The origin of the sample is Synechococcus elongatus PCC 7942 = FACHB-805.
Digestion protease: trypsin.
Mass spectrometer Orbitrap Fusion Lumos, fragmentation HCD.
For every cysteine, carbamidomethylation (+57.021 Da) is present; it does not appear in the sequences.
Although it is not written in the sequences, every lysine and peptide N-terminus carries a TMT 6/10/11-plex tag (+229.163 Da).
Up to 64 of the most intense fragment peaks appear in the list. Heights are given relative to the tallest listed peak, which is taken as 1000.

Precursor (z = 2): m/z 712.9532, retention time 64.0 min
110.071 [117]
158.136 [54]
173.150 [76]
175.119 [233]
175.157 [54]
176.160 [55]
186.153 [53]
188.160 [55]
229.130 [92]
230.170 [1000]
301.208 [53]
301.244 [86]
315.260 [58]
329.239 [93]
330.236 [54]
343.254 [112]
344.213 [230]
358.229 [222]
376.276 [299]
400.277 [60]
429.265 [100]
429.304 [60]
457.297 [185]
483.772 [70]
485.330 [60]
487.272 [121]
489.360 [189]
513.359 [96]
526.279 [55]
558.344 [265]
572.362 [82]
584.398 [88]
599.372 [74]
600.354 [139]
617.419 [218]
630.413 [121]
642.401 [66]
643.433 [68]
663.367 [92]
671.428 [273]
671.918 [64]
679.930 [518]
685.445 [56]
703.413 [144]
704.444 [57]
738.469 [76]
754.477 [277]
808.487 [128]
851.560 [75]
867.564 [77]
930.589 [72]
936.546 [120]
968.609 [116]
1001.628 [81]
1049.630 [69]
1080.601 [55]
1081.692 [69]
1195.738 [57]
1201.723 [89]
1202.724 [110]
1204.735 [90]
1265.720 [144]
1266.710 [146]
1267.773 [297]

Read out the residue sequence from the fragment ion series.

The precursor's neutral mass is 1423.892 Da, given m/z 712.9532 and charge 2+.

y ladder as read from the C-terminus, with water plus a proton (19.018) as the base:
y1 376.276: +357.258 = K(+229.16)
y2 489.360: +113.084 = L/I
y3 617.419: +128.059 = Q
y4 754.477: +137.058 = H
y5 867.564: +113.087 = L/I
y6 968.609: +101.045 = T
y7 1081.692: +113.083 = L/I
Mass difference, last y ion to MH+: 343.21 = N with the terminal +229.16

b-ion series, N-terminus onward, starting at 1.007 (a proton):
b1 344.213: +343.206 = N with the terminal +229.16
b2 457.297: +113.084 = L/I
b3 558.344: +101.047 = T
b4 671.428: +113.084 = L/I
b5 808.487: +137.059 = H
b6 936.546: +128.059 = Q
b7 1049.630: +113.084 = L/I
From the end of the b ladder to the whole peptide (MH+, less water): 357.26 = K(+229.16)

Peptide: NLTLHQLK | calculated mass: 1423.892 Da. Caveat: nothing in these steps tells L from I.

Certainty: confident
Fragment annotation:
immonium H 110.071
cleaved tag 230.170
b1 344.213
y1 376.276
a2 429.304
b2 457.297
y2 489.360
b3 558.344
y3 617.419
a4 643.433
b4 671.428
prec-NH3^2 704.444
y4 754.477
b5 808.487
y5 867.564
b6 936.546
y6 968.609
b7 1049.630
y7 1081.692